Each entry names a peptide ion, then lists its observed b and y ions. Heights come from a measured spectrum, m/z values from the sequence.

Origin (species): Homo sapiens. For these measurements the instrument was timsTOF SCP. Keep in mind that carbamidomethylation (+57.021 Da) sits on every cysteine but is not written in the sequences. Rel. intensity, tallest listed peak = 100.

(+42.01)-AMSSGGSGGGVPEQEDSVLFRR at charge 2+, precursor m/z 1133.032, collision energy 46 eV
- 245.095 48 <b(2)>
- 331.220 82 <y(2)>
- 476.181 100 <b(5)>
- 533.202 20 <b(6)>
- 620.234 40 <b(7)>
- 777.473 84 <y(6)>

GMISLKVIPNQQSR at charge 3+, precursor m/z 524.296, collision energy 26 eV
- 262.151 54 <y(2)>
- 302.153 76 <b(3)>
- 365.186 60 <y(6)^2>
- 390.210 49 <y(3)>
- 421.728 62 <y(7)^2>
- 518.268 72 <y(4)>
- 630.364 46 <b(6)>
- 632.311 28 <y(5)>
- 635.367 73 <y(11)^2>
- 691.909 77 <y(12)^2>
- 729.364 100 <y(6)>
- 729.433 92 <b(7)>
- 842.448 32 <y(7)>
- 842.517 32 <b(8)>
- 941.516 99 <y(8)>

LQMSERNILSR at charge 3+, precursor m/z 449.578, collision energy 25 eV
- 242.150 22 <b(2)>
- 262.151 42 <y(2)>
- 375.235 100 <y(3)>
- 379.735 25 <y(6)^2>
- 487.773 41 <y(8)^2>
- 488.319 42 <y(4)>
- 543.292 13 <b(9)^2>
- 553.293 79 <y(9)^2>
- 602.362 36 <y(5)>
- 617.322 55 <y(10)^2>

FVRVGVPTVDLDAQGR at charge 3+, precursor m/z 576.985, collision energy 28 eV
- 247.144 26 <b(2)>
- 329.705 53 <b(6)^2>
- 360.199 32 <y(3)>
- 378.232 38 <b(7)^2>
- 403.245 5 <b(3)>
- 428.756 24 <b(8)^2>
- 431.236 37 <y(4)>
- 478.290 24 <b(9)^2>
- 502.314 19 <b(4)>
- 535.803 54 <b(10)^2>
- 536.275 17 <y(10)^2>
- 546.263 49 <y(5)>
- 559.335 41 <b(5)>
- 592.345 31 <b(11)^2>
- 658.404 97 <b(6)>
- 659.347 23 <y(6)>
- 774.374 100 <y(7)>
- 856.504 55 <b(8)>
- 873.442 28 <y(8)>
- 955.572 42 <b(9)>
- 974.490 20 <y(9)>
- 1070.599 5 <b(10)>
- 1071.543 5 <y(10)>

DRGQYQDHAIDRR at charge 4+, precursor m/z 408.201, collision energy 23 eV
- 329.157 77 <b(3)>
- 384.217 73 <y(6)^2>
- 441.731 57 <y(7)^2>
- 457.215 50 <b(4)>
- 505.760 67 <y(8)^2>
- 587.292 45 <y(9)^2>
- 620.279 83 <b(5)>
- 630.368 100 <y(5)>
- 767.427 24 <y(6)>

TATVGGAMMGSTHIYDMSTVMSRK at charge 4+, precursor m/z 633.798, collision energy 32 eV
- 274.140 15 <b(3)>
- 430.230 60 <b(5)>
- 470.241 100 <y(8)^2>
- 487.251 36 <b(6)>
- 521.286 64 <y(4)>
- 558.288 25 <b(7)>
- 620.355 61 <y(5)>
- 689.329 31 <b(8)>
- 721.403 64 <y(6)>
- 734.358 48 <y(12)^2>
- 808.435 52 <y(7)>
- 856.908 34 <y(15)^2>
- 939.475 40 <y(8)>
- 1054.502 30 <y(9)>
- 1080.489 43 <y(20)^2>

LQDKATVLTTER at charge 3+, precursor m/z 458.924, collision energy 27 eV
- 203.108 17 <y(3)^2>
- 253.632 24 <y(4)^2>
- 304.162 7 <y(2)>
- 329.182 9 <b(6)^2>
- 357.177 15 <b(3)>
- 378.716 38 <b(7)^2>
- 405.209 48 <y(3)>
- 485.272 19 <b(4)>
- 506.257 100 <y(4)>
- 509.798 17 <y(9)^2>
- 556.309 23 <b(5)>
- 567.312 12 <y(10)^2>
- 619.341 48 <y(5)>
- 657.357 22 <b(6)>
- 718.409 29 <y(6)>
- 756.425 11 <b(7)>
- 819.457 10 <y(7)>
- 890.494 13 <y(8)>

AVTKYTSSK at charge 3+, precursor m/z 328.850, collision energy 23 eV
- 234.145 100 <y(2)>
- 321.177 58 <y(3)>
- 407.719 41 <y(7)^2>
- 585.288 48 <y(5)>
- 814.430 71 <y(7)>